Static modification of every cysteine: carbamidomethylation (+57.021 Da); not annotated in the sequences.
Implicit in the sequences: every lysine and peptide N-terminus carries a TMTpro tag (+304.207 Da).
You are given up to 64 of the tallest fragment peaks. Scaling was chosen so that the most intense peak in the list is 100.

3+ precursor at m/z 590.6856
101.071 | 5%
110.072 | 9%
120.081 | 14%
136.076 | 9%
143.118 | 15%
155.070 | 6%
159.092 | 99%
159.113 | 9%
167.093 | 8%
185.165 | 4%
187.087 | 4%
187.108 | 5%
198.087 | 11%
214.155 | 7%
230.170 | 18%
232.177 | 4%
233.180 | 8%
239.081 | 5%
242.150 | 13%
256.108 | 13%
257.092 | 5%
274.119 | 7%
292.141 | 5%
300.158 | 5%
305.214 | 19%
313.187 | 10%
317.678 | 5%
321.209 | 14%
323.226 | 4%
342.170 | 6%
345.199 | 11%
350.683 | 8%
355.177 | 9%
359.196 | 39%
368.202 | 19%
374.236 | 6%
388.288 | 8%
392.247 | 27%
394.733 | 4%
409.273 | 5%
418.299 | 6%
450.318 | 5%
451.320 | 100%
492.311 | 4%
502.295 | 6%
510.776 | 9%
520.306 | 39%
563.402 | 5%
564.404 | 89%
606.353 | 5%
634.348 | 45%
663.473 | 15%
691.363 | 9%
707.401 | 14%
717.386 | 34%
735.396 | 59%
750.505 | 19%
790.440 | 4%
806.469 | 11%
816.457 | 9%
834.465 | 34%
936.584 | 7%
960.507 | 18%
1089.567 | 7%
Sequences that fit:
1) SQNTVWSVIK | 99%
Elemental formula: C68[13C]14H134N16[15N]4O22
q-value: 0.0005
From protein: Mitochondrial ornithine transporter 1 (SLC25A15, Q9Y619)
Location: 149-158
Protein's organism: Homo sapiens
Neutral mass: 1769.035 Da
What each peak is: {"immonium Q": 101.071, "immonium W": 159.092, "internal-SV-CO": 159.113, "internal-SV": 187.108, "internal-WS-H2O": 256.108, "internal-WS": 274.119, "intact tag": 305.214, "b1": 392.247, "y1": 451.320, "a2": 492.311, "b2-H2O": 502.295, "b2": 520.306, "y2": 564.404, "a3": 606.353, "b3": 634.348, "y3": 663.473, "a4": 707.401, "b4-H2O": 717.386, "b4": 735.396, "y4": 750.505, "a5": 806.469, "b5-H2O": 816.457, "b5": 834.465, "y5": 936.584, "b7-H2O": 1089.567}

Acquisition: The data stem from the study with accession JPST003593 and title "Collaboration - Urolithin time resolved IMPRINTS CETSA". Species of origin: Homo sapiens. Sample conditions: strain: HEK293; material: cells; fraction: 18. Peptides were produced with trypsin as the protease. The mass spectrometer used was Q Exactive, with HCD as the fragmentation method.